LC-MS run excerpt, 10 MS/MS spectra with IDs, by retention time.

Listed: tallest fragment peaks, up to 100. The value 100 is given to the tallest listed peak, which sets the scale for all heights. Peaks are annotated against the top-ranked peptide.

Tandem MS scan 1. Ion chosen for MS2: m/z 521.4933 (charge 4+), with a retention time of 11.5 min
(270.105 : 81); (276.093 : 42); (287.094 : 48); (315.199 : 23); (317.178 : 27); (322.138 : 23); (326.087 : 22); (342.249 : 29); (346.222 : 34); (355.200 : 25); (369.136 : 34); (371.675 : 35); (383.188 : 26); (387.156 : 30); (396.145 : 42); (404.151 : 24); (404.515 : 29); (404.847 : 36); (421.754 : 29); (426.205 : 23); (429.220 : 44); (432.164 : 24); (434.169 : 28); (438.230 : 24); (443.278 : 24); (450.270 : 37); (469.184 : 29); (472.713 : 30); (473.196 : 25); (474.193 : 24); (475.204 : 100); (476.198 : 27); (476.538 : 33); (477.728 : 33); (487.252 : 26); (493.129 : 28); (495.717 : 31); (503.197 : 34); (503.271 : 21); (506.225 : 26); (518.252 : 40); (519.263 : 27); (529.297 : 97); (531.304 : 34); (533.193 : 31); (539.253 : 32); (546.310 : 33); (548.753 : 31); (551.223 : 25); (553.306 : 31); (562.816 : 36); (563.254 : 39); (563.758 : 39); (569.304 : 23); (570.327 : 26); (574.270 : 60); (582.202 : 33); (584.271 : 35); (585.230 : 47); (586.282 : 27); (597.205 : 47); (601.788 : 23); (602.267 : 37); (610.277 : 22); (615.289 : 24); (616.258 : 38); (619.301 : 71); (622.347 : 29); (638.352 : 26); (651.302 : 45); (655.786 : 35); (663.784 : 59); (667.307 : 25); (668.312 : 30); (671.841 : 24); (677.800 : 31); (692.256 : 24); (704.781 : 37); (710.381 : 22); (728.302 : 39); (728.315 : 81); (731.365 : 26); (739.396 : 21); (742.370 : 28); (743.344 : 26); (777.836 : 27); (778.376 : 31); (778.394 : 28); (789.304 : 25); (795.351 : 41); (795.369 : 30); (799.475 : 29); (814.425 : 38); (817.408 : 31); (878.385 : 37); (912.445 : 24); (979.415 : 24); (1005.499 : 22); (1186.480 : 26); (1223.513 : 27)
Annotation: y_5 at 529.297, b_3 at 432.164, b_4 at 503.197, b_5 at 602.267, b_10+++ at 404.515, b_11++ at 663.784, b_12++ at 728.315, b_13++ at 777.836, y_7-H2O at 739.396, y_12-H2O++ at 668.312, y_15-H2O++ at 817.408, b_5-NH3 at 585.230, a_4 at 475.204, a_5 at 574.270, b_10+++ iso1 at 404.847
Rank 1: RDC[Carbamidomethyl]AVKPC[Carbamidomethyl]HSDEVPDGIK - very likely
Molecular formula: C85H139N27O30S2
Share of listed intensity explained: 21%
Source protein: ERO1-like protein alpha (Ero1a, Q8R180)

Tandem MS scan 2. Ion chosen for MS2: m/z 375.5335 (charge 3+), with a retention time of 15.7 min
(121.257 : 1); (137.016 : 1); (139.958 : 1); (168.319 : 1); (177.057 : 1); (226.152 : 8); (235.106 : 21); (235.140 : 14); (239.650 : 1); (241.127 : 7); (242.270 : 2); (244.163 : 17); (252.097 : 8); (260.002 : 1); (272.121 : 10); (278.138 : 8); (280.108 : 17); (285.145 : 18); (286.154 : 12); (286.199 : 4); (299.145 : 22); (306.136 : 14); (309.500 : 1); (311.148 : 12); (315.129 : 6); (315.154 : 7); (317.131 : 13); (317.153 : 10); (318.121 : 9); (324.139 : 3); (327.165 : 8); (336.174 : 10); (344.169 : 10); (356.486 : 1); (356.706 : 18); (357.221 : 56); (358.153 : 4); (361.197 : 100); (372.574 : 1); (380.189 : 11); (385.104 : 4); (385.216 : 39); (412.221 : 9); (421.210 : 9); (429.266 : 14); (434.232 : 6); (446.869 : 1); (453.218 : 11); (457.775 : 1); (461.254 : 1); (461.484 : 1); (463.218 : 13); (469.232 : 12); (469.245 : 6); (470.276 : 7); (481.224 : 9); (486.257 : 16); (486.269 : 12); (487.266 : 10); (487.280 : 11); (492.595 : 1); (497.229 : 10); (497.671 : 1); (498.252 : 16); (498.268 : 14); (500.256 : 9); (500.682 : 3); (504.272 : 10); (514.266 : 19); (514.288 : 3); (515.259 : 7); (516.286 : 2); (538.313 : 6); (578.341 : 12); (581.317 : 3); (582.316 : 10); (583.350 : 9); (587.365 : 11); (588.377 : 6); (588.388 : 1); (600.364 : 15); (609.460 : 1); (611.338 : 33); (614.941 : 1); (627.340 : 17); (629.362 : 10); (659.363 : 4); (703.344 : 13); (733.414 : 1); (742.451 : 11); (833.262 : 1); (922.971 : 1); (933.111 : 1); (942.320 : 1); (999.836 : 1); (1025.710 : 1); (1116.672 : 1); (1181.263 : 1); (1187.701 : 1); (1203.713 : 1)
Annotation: y_2 at 361.197, y_3 at 498.252, y_4 at 611.338, b_2 at 286.154, b_3 at 385.216, b_4 at 514.266, b_5 at 627.340, y_2-NH3 at 344.169, y_3-NH3 at 481.224, b_4-NH3 at 497.229, a_3 at 357.221, int ELH at 380.189
Rank 1: REVELHWR - near certain
Molecular formula: C50H77N17O13
Share of listed intensity explained: 36%
Source protein: MAP kinase-activated protein kinase 2 (Mapkapk2, P49138)

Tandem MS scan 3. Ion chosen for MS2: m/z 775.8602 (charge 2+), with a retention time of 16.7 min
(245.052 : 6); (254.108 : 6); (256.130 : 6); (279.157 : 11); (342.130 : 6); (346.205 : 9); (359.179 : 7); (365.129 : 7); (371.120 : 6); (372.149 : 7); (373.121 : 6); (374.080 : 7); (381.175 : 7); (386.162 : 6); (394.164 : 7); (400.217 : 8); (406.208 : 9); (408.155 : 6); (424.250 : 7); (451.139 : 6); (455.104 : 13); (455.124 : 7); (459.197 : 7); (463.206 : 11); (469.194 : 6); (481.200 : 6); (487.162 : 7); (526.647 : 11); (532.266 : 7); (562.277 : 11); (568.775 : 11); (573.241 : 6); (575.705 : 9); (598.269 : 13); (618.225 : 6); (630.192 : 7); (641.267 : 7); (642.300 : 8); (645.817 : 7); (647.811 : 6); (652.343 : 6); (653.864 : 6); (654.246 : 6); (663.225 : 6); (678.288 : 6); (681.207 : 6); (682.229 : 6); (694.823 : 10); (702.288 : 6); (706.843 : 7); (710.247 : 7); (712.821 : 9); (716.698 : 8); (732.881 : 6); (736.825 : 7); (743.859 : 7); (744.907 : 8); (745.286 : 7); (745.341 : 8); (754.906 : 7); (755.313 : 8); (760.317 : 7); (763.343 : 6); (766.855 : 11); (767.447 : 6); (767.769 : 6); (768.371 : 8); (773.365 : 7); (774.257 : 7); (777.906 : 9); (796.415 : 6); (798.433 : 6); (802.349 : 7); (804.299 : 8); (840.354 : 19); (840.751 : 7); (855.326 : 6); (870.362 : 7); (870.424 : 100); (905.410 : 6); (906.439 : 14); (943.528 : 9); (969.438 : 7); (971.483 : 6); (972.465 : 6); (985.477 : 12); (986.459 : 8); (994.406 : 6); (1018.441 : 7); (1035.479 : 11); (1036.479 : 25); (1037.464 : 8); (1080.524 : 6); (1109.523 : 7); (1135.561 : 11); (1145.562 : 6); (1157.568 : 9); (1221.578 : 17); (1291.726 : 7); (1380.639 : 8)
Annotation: y_3 at 346.205, y_5 at 532.266, y_8 at 906.439, y_9 at 1035.479, y_11 at 1221.578, y_4-NH3 at 400.217, y_9-CH4SO at 971.483, y_9-NH3 at 1018.441, p-CH4SO++ at 743.859, p-H2O++ at 766.855
Rank 1: NGASSVEM[Oxidation]NLDAAQK - very likely
Molecular formula: C61H103N19O26S
Share of listed intensity explained: 11%

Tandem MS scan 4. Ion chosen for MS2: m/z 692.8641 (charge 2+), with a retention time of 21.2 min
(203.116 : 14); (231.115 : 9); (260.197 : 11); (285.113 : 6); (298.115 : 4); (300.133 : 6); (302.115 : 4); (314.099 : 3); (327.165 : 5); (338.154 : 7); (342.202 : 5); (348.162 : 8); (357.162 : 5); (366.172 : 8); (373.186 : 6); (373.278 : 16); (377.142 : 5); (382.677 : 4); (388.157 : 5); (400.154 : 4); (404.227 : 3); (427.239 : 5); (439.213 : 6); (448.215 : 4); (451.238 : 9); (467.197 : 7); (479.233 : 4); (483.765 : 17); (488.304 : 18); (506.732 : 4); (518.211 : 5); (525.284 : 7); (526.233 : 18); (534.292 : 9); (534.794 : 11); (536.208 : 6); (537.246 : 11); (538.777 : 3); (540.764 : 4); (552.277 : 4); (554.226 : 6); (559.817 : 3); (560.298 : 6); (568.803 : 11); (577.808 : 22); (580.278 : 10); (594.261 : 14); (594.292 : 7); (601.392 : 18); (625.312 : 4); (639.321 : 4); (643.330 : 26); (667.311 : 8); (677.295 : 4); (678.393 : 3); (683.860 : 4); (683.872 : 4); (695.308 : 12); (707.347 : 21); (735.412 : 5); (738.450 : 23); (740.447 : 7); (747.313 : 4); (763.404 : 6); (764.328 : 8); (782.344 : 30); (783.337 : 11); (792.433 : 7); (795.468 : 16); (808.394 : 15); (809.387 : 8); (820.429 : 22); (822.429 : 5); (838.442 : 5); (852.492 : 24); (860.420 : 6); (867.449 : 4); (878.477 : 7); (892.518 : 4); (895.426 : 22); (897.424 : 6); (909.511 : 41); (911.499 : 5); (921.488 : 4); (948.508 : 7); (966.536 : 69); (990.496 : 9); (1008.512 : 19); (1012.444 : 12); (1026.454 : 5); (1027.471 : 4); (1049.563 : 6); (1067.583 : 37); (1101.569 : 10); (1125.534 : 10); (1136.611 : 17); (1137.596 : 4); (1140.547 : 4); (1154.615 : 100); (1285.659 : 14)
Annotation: y_2 at 260.197, y_3 at 373.278, y_4 at 488.304, y_5 at 601.392, y_6 at 738.450, y_7 at 795.468, y_8 at 852.492, y_9 at 909.511, y_10 at 966.536, y_10++ at 483.765, y_11 at 1067.583, y_11++ at 534.292, y_12 at 1154.615, y_12++ at 577.808, y_13 at 1285.659, y_13++ at 643.330, b_2 at 231.115, b_10 at 897.424, b_11 at 1012.444, b_11++ at 506.732, b_12 at 1125.534, y_11-H2O at 1049.563, y_11-H2O++ at 525.284, y_12-H2O at 1136.611, y_12-NH3 at 1137.596, y_12-H2O++ at 568.803, b_3-H2O at 300.133, p-H2O++ at 683.860, int LDL at 342.202, y_11++ iso1 at 534.794
Rank 1: VMSTGGGGHLDLLK - near certain
Molecular formula: C59H101N17O19S
Share of listed intensity explained: 52%
Source protein: Polyunsaturated fatty acid lipoxygenase ALOX15 (Alox15, P39654)

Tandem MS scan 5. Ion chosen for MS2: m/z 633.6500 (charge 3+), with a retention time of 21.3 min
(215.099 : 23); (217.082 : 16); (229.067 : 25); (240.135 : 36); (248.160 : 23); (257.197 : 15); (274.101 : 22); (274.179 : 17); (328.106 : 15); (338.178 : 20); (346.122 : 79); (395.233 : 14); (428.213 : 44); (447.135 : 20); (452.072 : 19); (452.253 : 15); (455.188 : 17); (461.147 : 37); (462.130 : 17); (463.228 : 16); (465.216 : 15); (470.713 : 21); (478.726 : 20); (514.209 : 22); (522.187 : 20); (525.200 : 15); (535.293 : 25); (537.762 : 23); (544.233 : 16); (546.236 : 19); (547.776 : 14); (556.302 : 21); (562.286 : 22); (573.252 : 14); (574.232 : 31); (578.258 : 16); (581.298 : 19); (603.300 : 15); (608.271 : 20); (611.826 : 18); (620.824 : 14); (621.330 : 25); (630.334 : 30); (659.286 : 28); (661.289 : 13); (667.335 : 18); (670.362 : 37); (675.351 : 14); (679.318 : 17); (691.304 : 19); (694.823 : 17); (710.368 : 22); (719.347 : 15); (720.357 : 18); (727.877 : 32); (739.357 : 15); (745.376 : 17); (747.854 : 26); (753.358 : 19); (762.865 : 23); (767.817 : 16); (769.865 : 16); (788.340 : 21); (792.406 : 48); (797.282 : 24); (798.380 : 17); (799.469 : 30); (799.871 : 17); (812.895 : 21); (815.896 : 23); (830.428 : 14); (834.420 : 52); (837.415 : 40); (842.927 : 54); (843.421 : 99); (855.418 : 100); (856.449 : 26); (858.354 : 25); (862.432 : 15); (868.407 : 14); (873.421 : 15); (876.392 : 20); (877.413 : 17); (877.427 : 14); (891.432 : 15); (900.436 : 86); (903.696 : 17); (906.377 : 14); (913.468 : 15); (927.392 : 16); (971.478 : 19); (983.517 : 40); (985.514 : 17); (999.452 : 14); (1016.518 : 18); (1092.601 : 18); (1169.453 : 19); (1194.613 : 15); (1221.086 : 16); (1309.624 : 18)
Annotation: y_2 at 248.160, y_3 at 395.233, y_7 at 855.418, y_7++ at 428.213, y_8 at 983.517, y_9++ at 556.302, y_10++ at 620.824, y_11++ at 670.362, y_12++ at 727.877, y_13++ at 792.406, y_14++ at 842.927, y_15++ at 900.436, b_2 at 215.099, b_6 at 659.286, b_7 at 788.340, b_12++ at 679.318, y_7-H2O at 837.415, y_10-H2O++ at 611.826, y_14-NH3++ at 834.420, y_15-H2O++ at 891.432, b_10-H2O++ at 562.286, b_15-NH3++ at 868.407, int DTE at 346.122, int DTED at 461.147, int PESFF at 608.271, y_14++ iso1 at 843.421
Rank 1: VDTEDVEKKPESFFTK - near certain
Molecular formula: C85H131N19O30
Share of listed intensity explained: 42%
Source protein: SUMO-activating enzyme subunit 1 (Sae1, Q9R1T2)

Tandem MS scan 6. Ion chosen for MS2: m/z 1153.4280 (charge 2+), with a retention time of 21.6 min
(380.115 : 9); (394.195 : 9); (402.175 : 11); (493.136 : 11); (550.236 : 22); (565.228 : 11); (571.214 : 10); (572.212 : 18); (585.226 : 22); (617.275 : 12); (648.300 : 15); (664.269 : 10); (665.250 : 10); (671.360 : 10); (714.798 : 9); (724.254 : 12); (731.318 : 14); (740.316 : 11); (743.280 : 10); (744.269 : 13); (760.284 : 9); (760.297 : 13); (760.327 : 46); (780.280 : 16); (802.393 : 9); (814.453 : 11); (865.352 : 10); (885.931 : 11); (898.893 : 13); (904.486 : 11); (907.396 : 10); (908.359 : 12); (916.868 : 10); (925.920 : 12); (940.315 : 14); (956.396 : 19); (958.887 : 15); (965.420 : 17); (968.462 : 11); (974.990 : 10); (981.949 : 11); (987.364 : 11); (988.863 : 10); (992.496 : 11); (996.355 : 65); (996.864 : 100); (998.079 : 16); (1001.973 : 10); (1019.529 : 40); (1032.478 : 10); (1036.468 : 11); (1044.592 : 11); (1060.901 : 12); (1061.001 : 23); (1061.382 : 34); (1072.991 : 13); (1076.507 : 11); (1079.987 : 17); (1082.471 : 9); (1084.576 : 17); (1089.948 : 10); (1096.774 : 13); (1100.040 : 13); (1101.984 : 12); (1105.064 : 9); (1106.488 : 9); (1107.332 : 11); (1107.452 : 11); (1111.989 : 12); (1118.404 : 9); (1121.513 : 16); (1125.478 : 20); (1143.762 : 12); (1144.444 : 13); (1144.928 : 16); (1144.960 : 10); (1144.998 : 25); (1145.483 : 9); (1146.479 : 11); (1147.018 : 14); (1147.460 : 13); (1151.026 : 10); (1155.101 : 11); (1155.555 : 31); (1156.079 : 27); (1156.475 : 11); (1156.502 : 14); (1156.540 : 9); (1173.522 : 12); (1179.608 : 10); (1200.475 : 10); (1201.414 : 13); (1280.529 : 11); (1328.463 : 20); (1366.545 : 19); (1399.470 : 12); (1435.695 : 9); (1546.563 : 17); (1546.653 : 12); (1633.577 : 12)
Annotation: y_4 at 550.236, y_5 at 665.250, y_6 at 780.280, y_7 at 940.315, y_10 at 1328.463, y_11 at 1399.470, y_12 at 1546.563, y_13 at 1633.577, y_16++ at 996.355, y_17++ at 1060.901, b_5 at 572.212, b_7 at 760.297, b_10 at 1107.452, b_12 at 1366.545, y_16-H2O++ at 987.364, b_7-NH3 at 743.280, p-H2O++ at 1144.444, p-NH3++ at 1144.928, y_16++ iso1 at 996.864
Rank 1: ANEPC[Carbamidomethyl]TSFAEC[Carbamidomethyl]VC[Carbamidomethyl]DDNC[Carbamidomethyl]EK - near certain
Molecular formula: C89H136N26O38S4
Share of listed intensity explained: 27%
Source protein: Nuclear receptor coactivator 4 (Ncoa4, Q5U4H9)

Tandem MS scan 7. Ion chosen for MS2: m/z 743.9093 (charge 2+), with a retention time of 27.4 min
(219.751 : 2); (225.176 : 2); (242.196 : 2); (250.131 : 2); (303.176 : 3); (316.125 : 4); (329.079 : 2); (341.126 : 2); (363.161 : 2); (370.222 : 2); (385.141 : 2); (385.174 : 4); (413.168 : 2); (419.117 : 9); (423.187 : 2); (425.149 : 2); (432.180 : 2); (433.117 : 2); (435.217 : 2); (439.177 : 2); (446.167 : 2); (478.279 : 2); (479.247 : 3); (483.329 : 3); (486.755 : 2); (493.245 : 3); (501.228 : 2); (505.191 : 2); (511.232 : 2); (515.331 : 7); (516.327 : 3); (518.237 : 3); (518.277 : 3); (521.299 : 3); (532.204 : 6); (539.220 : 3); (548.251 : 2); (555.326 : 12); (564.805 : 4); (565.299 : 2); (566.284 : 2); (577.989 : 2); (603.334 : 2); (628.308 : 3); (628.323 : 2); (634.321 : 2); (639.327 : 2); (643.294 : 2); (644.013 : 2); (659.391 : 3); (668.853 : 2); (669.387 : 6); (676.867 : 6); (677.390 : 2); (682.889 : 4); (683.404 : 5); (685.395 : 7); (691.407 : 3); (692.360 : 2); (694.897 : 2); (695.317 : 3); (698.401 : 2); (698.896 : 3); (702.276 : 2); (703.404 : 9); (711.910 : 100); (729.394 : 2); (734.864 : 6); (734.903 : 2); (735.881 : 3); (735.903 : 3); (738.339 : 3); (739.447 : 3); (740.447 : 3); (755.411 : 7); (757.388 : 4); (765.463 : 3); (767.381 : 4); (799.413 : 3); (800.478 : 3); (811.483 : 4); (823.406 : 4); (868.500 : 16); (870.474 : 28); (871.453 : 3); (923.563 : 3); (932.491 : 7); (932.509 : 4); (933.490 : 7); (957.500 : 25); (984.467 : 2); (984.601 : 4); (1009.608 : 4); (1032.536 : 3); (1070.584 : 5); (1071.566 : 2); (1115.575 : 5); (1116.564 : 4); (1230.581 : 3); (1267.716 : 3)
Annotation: y_2 at 303.176, y_8 at 932.491, b_5 at 555.326, b_7 at 739.447, b_7++ at 370.222, b_9 at 923.563, y_7-CH4SO at 755.411, y_8-CH4SO at 868.500, a_2 at 242.196, p-CH4SO++ at 711.910, p-H2O++ at 734.903, y_8 iso1 at 933.490
Rank 1: RIGLDLAALNM[Oxidation]QR - very likely
Molecular formula: C62H111N21O19S
Share of listed intensity explained: 33%
Source protein: Eosinophil peroxidase (Epx, P49290)

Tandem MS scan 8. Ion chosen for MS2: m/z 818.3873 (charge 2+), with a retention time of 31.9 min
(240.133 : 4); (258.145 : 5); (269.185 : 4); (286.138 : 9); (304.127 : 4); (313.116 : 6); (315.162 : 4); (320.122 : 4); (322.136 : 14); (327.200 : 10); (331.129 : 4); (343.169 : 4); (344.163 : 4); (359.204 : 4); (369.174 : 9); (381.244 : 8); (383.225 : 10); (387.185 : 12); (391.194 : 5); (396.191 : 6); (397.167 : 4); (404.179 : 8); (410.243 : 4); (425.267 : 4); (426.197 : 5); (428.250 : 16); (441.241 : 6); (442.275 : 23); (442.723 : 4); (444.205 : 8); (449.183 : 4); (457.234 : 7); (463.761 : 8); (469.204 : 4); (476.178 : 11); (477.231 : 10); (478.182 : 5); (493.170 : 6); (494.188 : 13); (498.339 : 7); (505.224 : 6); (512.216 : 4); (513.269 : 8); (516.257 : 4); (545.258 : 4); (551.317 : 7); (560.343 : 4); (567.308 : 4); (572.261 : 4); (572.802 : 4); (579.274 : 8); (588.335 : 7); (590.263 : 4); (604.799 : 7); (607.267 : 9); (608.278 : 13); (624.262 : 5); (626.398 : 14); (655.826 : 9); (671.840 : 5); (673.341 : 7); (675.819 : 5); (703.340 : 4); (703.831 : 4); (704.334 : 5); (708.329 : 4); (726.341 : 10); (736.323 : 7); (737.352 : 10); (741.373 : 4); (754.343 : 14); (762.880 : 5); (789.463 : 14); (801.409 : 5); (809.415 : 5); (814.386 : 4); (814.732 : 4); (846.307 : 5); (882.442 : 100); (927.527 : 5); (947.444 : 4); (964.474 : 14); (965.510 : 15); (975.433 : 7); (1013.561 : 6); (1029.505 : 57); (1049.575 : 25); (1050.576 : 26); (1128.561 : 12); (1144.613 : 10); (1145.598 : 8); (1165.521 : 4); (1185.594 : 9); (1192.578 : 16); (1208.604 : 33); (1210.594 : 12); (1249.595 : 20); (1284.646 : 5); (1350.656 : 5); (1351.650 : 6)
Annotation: y_4 at 551.317, y_7 at 882.442, y_8 at 1029.505, y_9 at 1192.578, y_10 at 1249.595, y_11 at 1350.656, y_11++ at 675.819, b_3 at 286.138, b_4 at 387.185, b_5 at 444.205, b_6 at 607.267, b_7 at 754.343, y_8-CH4SO at 965.510, y_9-CH4SO at 1128.561, y_10-CH4SO at 1185.594, b_4-H2O at 369.174, b_5-H2O at 426.197, b_7-H2O at 736.323, a_3 at 258.145, a_6 at 579.274, a_7 at 726.341, int TGY-H2O at 304.127, int TGY at 322.136, int TGYF at 469.204, int PSM[Oxidation]YL at 608.278, y_11 iso1 at 1351.650
Rank 1: GDITGYFPSM[Oxidation]YLQK - very likely
Molecular formula: C75H110N16O23S
Share of listed intensity explained: 41%
Source protein: Neutrophil cytosol factor 1 (Ncf1, Q09014)
Another precursor seems to contribute: IVNTPFQVLM[Oxidation]NSEK, 2+, precursor 818.42. Ions: b_3 at 327.200, b_4 at 428.250, y_4 at 477.231, y_5 at 624.262, y_6 at 737.352, y_8 at 964.474

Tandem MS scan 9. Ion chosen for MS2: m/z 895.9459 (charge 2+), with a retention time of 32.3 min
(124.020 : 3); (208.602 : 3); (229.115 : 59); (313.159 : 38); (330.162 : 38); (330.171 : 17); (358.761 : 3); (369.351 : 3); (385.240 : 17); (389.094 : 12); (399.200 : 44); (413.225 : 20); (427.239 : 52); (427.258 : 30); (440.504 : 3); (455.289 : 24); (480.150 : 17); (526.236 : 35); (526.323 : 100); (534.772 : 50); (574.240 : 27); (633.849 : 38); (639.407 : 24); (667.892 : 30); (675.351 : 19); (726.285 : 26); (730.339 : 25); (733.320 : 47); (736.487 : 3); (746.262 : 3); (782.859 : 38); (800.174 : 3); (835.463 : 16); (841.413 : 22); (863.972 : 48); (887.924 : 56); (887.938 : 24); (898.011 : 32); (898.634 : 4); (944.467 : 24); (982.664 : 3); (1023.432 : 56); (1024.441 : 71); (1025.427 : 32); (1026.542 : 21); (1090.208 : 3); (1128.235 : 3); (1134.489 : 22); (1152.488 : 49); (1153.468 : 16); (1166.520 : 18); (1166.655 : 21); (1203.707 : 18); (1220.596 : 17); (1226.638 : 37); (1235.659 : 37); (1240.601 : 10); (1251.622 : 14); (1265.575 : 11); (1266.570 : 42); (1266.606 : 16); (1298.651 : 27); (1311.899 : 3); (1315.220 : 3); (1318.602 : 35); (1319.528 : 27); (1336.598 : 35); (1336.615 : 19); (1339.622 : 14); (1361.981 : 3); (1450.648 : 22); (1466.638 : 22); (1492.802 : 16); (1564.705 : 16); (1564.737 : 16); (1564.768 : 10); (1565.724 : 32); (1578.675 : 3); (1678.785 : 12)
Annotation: y_3 at 399.200, y_5 at 675.351, y_8 at 1023.432, y_9 at 1152.488, y_10 at 1265.575, y_11 at 1336.598, y_12++ at 733.320, y_13 at 1564.705, y_13++ at 782.859, b_4 at 455.289, b_5 at 526.323, b_6 at 639.407, y_9-H2O at 1134.489, y_11-H2O at 1318.602, int C[Carbamidomethyl]YLH at 574.240, y_8 iso1 at 1024.441
Rank 1: IIVEAIEGMC[Carbamidomethyl]YLHDK - near certain
Molecular formula: C79H127N19O24S2
Share of listed intensity explained: 32%
Source protein: Receptor-interacting serine/threonine-protein kinase 1 (Ripk1, Q60855)

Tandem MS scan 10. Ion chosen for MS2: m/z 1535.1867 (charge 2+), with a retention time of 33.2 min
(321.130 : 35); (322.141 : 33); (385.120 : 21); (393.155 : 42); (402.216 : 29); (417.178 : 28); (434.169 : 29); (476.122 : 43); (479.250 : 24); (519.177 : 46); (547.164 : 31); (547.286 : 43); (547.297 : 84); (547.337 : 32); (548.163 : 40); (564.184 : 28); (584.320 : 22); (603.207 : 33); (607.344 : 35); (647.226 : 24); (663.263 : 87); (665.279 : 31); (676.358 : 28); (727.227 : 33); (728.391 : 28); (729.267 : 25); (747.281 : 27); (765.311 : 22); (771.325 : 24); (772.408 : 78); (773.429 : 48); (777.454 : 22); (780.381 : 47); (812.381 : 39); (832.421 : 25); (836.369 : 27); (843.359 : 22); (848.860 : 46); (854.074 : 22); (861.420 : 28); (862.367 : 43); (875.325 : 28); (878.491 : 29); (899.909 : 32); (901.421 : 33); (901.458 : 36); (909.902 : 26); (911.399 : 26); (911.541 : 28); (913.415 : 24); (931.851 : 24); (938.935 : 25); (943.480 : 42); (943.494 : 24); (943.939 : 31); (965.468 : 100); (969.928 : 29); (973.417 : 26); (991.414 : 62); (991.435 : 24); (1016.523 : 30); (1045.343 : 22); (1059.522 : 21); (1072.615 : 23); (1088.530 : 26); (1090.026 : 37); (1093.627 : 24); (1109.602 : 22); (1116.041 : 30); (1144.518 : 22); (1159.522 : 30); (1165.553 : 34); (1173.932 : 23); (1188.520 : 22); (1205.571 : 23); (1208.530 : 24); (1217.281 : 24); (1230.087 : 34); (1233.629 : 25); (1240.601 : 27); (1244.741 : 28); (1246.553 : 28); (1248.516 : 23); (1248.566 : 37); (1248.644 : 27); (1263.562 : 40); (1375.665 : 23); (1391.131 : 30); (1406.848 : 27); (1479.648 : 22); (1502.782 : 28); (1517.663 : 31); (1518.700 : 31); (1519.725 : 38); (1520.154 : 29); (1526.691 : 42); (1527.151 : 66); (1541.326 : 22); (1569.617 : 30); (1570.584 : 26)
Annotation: y_4 at 547.297, y_7 at 772.408, y_8 at 901.458, y_12 at 1375.665, y_26++ at 1391.131, b_5 at 564.184, b_6 at 663.263, b_9 at 991.435, b_11 at 1159.522, y_3-NH3 at 402.216, y_16-H2O++ at 911.399, y_21-H2O++ at 1144.518, b_4-NH3 at 476.122, b_5-NH3 at 547.164, b_7-NH3 at 747.281, b_9-H2O at 973.417
Rank 1: QC[Carbamidomethyl]M[Oxidation]GAVTLNPAADSFDISC[Carbamidomethyl]NEPGAQPFR - very likely
Molecular formula: C128H197N37O45S3
Share of listed intensity explained: 19%
Source protein: Cathelicidin antimicrobial peptide (Camp, P51437)

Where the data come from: Sample: Mus musculus. Conditions of this sample: material: spleen macrophages; health: beta-thalassemia; genotype: Hbbth3/+ (heterozygous beta1/beta2 globin deletion). Protein digestion was performed with trypsin. Acquisition was done on timsTOF Pro 2.